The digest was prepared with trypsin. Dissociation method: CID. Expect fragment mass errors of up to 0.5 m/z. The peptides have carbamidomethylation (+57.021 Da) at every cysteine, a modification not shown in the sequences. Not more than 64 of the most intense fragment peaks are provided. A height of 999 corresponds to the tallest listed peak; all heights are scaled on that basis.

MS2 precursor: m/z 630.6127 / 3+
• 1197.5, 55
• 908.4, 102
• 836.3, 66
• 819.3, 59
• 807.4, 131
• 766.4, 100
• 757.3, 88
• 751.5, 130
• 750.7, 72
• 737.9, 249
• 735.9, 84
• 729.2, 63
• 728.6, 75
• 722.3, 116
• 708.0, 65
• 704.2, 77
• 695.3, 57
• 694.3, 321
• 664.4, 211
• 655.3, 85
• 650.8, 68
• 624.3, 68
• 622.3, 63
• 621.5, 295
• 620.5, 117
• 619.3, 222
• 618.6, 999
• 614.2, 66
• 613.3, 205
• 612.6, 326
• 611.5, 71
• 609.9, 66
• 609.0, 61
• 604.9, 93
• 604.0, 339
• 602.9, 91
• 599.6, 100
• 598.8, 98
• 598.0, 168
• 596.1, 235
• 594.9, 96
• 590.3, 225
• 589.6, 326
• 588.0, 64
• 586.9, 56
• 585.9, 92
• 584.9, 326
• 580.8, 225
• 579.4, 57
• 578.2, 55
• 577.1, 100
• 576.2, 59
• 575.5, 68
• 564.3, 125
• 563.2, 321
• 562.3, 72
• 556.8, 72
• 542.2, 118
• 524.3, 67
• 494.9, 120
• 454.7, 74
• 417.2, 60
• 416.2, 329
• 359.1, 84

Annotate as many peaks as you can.
- y(4), 416.2
- y(10)++, 584.9
- y(5), 563.2
- y(6), 694.3
- b(12)++, 737.9
- b(11)++, 664.4
- y(7), 807.4
- y(5) 13C, 564.3
- b(9)++, 542.2
- b(6), 722.3
- y(8), 908.4
- b(13)++, 766.4
- b(13)-H2O++, 757.3
- b(11)-H2O++, 655.3
- y(3), 359.1
- b(6)-H2O, 704.2
- y(8)++, 454.7
- y(4) 13C, 417.2
- b(7), 819.3
- y(6) 13C, 695.3

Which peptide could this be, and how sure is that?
{"EFDNDTPYTIMFGPDK": "secure"}

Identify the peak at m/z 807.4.
That's y(7) at m/z 807.4, in other words the last 7 residues (IMFGPDK), charge 1+.

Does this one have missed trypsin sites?
None.